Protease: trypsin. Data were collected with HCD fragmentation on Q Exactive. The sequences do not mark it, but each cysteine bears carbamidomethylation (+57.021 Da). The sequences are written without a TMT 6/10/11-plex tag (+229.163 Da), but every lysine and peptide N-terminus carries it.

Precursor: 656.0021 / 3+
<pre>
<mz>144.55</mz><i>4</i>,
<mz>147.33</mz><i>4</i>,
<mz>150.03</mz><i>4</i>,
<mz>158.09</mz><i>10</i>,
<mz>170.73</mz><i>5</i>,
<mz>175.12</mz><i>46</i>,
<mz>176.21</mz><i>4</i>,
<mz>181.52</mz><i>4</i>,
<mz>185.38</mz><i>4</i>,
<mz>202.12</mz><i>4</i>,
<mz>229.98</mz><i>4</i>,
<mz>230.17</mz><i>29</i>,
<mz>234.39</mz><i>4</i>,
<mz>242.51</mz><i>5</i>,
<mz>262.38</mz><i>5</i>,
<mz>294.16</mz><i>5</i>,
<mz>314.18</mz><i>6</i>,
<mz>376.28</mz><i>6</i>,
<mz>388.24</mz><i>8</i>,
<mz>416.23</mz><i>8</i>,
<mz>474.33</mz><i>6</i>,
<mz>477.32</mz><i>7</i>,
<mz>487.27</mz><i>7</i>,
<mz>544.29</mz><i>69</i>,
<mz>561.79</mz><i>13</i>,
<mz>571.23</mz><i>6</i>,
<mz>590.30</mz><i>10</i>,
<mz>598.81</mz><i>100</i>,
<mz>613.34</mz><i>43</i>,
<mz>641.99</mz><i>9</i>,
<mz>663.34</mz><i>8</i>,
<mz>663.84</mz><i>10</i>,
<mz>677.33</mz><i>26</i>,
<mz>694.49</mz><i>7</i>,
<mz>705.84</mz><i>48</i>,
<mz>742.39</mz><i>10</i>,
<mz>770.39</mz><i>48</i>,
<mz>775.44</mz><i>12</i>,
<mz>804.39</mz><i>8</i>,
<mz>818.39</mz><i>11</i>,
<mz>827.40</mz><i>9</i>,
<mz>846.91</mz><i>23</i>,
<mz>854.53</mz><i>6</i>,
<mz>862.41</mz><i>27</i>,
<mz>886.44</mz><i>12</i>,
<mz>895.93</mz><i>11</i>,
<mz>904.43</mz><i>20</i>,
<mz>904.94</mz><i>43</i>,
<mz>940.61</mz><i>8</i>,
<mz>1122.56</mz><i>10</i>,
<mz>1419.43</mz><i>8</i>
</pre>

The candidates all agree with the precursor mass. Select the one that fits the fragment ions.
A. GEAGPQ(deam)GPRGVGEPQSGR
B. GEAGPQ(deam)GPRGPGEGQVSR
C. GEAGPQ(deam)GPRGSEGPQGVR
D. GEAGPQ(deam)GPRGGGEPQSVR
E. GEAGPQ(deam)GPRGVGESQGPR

C, sequence GEAGPQ(deam)GPRGSEGPQGVR. Per candidate, the matched b and y ions number 9 for A, 9 for B, 15 for C, 10 for D and 9 for E.

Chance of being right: 0.99
Peak labels: 175.12 [y1+] | 613.34 [y6+] | 742.39 [y7+] | 886.44 [y9+] | 598.81 [y12++] | 663.34 [y13++] | 416.23 [b2+] | 487.27 [b3+] | 544.29 [b4+] | 770.39 [b6+] | 827.40 [b7+] | 677.33 [b12++] | 705.84 [b13++] | 818.39 [b15++] | 846.91 [b16++] | 158.09 [y1-NH3+] | 314.18 [y3-NH3+] | 1122.56 [y11-NH3+] | 561.79 [y11-NH3++] | 590.30 [y12-NH3++] | 388.24 [a2+] | 230.17 [whole tag] | 663.84 [y13++ iso1]